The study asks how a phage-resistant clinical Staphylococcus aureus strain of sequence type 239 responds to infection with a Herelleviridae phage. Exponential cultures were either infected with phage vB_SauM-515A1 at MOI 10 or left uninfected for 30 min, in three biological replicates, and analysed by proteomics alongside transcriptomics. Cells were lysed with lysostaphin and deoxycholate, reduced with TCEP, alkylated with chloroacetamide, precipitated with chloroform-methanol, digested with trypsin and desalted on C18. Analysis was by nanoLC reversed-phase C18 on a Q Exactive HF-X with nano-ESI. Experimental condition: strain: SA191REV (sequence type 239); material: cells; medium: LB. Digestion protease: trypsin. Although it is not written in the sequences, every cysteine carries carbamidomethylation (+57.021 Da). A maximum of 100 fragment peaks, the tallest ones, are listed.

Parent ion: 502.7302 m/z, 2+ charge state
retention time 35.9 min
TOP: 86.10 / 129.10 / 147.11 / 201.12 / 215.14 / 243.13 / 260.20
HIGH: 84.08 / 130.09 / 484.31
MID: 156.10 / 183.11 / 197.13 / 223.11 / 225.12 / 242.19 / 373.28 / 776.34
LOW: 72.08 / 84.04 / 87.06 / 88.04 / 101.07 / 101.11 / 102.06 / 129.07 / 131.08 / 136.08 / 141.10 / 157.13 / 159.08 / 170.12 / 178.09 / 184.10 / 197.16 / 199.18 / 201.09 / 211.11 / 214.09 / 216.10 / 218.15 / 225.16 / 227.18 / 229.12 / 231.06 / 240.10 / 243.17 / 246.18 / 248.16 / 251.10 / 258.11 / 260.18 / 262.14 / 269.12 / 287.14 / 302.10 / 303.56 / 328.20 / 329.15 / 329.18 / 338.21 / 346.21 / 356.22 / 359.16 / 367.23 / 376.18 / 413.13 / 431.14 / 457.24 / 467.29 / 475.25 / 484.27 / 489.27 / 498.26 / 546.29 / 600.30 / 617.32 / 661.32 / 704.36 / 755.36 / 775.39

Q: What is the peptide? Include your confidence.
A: DIDDAEQAK (confident)

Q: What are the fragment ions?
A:
| m/z | ion |
|---|---|
| 147.11 | y1 |
| 218.15 | y2 |
| 346.21 | y3 |
| 475.25 | y4 |
| 546.29 | y5 |
| 661.32 | y6 |
| 776.34 | y7 |
| 229.12 | b2 |
| 129.10 | y1-H2O |
| 130.09 | y1-NH3 |
| 328.20 | y3-H2O |
| 329.18 | y3-NH3 |
| 457.24 | y4-H2O |
| 211.11 | b2-H2O |
| 88.04 | a1 |
| 201.12 | a2 |
| 302.10 | DDA internal |
| 329.15 | AEQ internal |
| 431.14 | DDAE internal |
| 84.04 | immonium E-H2O |
| 84.08 | immonium K-NH3 |
| 86.10 | immonium L/I |
| 101.07 | immonium Q |
| 101.11 | immonium K |
| 102.06 | immonium E |
Probable co-eluting peptide: EVASQINDK [z=2] - y2 262.14, y3 376.18, y4 489.27, y5 617.32, y6 704.36, y7 775.39